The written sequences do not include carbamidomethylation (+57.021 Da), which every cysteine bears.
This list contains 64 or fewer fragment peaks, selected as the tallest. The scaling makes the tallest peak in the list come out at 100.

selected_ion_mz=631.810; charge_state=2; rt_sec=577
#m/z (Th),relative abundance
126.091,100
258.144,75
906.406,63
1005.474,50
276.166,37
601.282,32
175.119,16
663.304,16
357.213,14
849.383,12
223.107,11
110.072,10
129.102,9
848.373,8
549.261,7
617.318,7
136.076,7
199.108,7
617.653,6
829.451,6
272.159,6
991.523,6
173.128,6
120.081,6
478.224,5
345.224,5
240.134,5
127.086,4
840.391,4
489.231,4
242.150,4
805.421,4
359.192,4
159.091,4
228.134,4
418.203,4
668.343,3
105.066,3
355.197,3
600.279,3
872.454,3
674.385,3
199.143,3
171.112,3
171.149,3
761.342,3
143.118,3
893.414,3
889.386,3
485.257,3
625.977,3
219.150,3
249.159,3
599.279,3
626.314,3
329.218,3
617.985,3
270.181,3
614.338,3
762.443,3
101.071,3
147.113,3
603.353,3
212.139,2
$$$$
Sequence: SK[Acetyl]VGWNASDTR
Certainty: 0.99
PTMs: acetylation on K2; Formula: C53H83N17O19; Calculated mass: 1261.6051 Da; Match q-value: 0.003; From protein: Acyl-CoA dehydrogenase (acdH, Q7AKN2); Residues: 205-215; Protein's organism: Streptomyces coelicolor; Cleavage: one end was not made by the enzyme; Order not shown by the fragments: S1-K2, S8-D9
Fragment ions: imm K(ac)-NH3 at 126.091, imm K(ac) at 143.118, imm W at 159.091, y1 at 175.119, b2-H2O at 240.134, b2 at 258.144, internal-K[Acetyl]V at 270.181, y2 at 276.166, a3 at 329.218, b3 at 357.213, y4 at 478.224, y5 at 549.261, y6 at 663.304, y7 at 849.383, y8-NH3 at 889.386, y8 at 906.406, y9 at 1005.474

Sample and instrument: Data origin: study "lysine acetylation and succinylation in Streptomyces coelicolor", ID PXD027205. The specimen is from Streptomyces coelicolor. Recorded for this sample: strain: M145; material: mycelium cells; medium: TSB with 50 mM glucose; time: log phase, 2 days. The protease used was trypsin. The mass spectrometer used was Q Exactive HF-X, with HCD as the fragmentation method.